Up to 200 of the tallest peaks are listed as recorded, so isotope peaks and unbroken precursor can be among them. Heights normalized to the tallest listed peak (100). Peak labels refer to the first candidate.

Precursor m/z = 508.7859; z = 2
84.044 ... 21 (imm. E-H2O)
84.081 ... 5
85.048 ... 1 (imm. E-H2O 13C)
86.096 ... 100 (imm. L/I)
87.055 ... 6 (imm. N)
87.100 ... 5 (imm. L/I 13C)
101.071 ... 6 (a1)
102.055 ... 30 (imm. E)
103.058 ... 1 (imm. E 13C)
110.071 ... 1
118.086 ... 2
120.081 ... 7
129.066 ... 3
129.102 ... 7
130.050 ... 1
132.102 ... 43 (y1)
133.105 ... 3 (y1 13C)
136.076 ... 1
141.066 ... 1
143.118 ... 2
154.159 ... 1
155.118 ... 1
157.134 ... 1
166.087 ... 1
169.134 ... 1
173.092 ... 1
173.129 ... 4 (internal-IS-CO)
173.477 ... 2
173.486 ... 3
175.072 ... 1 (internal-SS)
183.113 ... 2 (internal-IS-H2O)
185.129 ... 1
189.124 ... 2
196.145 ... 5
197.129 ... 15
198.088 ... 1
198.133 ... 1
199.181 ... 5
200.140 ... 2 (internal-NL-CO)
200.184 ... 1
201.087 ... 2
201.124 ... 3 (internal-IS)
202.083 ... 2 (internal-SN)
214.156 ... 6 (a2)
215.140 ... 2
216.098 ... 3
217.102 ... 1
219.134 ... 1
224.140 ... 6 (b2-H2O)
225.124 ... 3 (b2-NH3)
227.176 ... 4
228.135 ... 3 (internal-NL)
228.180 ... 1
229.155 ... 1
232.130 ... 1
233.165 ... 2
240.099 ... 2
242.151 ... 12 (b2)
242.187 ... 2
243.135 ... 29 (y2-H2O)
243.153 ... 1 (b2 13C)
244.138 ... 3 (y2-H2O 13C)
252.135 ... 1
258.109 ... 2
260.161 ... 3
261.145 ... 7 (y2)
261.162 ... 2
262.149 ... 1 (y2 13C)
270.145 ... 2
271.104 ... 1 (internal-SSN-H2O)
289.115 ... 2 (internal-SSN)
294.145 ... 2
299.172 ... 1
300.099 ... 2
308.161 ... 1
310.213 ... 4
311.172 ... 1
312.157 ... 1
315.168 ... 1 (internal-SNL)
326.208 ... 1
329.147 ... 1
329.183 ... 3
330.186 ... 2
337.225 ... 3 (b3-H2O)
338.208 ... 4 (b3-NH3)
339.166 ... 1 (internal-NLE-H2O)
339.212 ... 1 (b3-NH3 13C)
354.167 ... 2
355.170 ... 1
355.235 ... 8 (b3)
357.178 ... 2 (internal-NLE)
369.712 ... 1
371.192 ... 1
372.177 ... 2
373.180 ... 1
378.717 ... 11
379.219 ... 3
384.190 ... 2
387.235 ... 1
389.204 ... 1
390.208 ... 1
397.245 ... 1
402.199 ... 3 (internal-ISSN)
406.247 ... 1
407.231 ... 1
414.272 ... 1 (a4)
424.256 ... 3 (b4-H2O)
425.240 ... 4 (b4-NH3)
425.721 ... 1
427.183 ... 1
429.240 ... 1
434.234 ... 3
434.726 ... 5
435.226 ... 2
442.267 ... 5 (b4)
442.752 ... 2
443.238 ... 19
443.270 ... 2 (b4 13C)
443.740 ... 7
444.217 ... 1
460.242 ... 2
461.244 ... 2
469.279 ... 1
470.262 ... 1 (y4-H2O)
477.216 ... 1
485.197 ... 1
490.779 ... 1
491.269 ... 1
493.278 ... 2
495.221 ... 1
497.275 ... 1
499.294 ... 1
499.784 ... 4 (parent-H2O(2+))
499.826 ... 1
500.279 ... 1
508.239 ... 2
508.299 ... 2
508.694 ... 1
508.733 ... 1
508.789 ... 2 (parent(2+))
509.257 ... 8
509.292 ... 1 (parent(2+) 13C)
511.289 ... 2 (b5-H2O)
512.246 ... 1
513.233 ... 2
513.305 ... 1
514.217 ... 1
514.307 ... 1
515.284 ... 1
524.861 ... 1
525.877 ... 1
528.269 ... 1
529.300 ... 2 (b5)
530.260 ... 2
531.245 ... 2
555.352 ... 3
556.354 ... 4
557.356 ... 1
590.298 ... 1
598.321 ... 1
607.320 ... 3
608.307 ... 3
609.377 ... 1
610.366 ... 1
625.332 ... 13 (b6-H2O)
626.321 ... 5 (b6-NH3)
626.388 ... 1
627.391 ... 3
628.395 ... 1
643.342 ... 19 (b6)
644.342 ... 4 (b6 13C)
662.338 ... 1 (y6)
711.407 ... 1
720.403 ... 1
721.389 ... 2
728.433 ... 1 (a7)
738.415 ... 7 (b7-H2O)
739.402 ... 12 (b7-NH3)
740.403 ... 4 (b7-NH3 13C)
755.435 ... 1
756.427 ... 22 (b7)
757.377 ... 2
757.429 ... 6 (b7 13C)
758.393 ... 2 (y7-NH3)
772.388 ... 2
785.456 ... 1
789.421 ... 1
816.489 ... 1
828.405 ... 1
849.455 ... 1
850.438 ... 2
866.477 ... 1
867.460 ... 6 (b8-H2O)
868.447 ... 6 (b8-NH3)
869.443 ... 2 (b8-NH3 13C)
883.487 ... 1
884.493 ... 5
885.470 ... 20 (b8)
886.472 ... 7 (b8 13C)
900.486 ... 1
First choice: QLISSNLEL
Assignment confidence: 0.99
Modifications: none
Molecular formula: C44H77N11O16
Theoretical neutral mass: 1015.5550 Da
Cleavages seen: 7 of 8
Order not fixed by the main ion series: Q1-L2
Likely co-fragmented peptide: ILTNLAEQL (2+, m/z 507.80): 227.176: b2; 260.161: y2; 389.204: y3; 460.242: y4; 555.352: b5; 626.388: b6; 755.435: b7; 883.487: b8

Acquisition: The sample is from Homo sapiens. Note that the peptides were measured with no protease digestion. Fragmentation by HCD; spectra measured on Orbitrap Fusion.